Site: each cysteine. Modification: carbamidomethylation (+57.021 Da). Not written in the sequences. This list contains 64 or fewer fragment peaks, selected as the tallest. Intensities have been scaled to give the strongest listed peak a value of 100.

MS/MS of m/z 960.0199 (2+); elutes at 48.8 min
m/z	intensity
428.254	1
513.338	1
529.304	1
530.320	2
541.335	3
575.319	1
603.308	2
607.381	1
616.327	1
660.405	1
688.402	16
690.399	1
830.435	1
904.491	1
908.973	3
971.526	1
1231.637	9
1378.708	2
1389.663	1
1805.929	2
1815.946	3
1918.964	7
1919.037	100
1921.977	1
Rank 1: LKGELFPYSYNSFIIK, 0.90
Mods: none | Cleavages seen: 7 of 15 | Protein match: Serine hydrolase (D1632_05160, A0A3M7LEA2) | Protein positions: 451-466 | Observed mass: 1918.025 Da
Ion assignments:
ion	m/z
y5	607.381
y8	971.526
y10	1231.637
y10^2	616.327
y11	1378.708
y15	1805.929
b4	428.254
b5	541.335
b6	688.402
b14^2	830.435
a5	513.338
a6	660.405
prec	1919.037

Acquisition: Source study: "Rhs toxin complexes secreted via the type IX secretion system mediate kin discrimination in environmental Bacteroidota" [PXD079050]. The material is from Chryseobacterium nematophagum. The sample: material: culture supernatant (secreted proteins); genotype: wild type; time: overnight culture; extract: TCA precipitation. The sample was digested using trypsin. Data were collected on timsTOF HT.